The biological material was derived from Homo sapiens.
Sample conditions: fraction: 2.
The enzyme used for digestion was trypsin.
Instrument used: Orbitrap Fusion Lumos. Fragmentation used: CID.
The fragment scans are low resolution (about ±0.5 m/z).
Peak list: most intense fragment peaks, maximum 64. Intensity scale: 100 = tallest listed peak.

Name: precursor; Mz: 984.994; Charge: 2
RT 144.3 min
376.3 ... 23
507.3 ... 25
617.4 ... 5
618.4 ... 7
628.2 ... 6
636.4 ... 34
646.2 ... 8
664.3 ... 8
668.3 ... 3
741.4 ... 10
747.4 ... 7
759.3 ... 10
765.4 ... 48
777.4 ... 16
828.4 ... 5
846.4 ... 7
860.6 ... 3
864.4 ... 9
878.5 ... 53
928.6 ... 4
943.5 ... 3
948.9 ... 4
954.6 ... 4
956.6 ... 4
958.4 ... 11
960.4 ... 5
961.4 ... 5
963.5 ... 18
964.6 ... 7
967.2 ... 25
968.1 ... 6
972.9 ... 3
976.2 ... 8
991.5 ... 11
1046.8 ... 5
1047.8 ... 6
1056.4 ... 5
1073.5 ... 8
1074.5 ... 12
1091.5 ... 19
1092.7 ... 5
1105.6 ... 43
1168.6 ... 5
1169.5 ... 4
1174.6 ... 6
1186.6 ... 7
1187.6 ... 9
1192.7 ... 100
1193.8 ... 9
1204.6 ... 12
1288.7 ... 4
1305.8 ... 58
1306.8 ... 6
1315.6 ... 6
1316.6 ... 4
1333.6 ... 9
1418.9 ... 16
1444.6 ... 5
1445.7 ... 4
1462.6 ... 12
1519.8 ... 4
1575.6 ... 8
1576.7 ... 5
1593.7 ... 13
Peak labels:
y1	376.3
y2	507.3
y3	636.4
y4	765.4
y5	878.5
y6	991.5
y7	1105.6
y8	1192.7
y9	1305.8
y10	1418.9
y11	1519.8
b6	664.3
b7	777.4
b8	864.4
b10	1091.5
b11	1204.6
b12	1333.6
b13	1462.6
b14	1593.7
y3-H2O	618.4
y4-H2O	747.4
y5-H2O	860.6
y8-H2O	1174.6
y9-NH3	1288.7
b6-H2O	646.2
b7-H2O	759.3
b8-H2O	846.4
b9-H2O	960.4
b10-H2O	1073.5
b10-NH3	1074.5
b11-H2O	1186.6
b11-NH3	1187.6
b12-H2O	1315.6
b13-H2O	1444.6
precursor-H2O^2	976.2
b10 13C	1092.7
y8 13C	1193.8
y9 13C	1306.8
Candidate: C(cam)SDSTLLSNLLEEMK(tmt)
Match probability: 0.99
Formula: C79[13C]4H142N19[15N]O30S2 | Calculated monoisotopic mass: 1967.9747 Da | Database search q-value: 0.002 | From protein: AP-3 complex subunit delta-1 (AP3D1, O14617) | Protein positions: 1133-1147 | Protein's organism: Homo sapiens | Observed mass: 1967.973 Da | Order taken from the database: C1-S4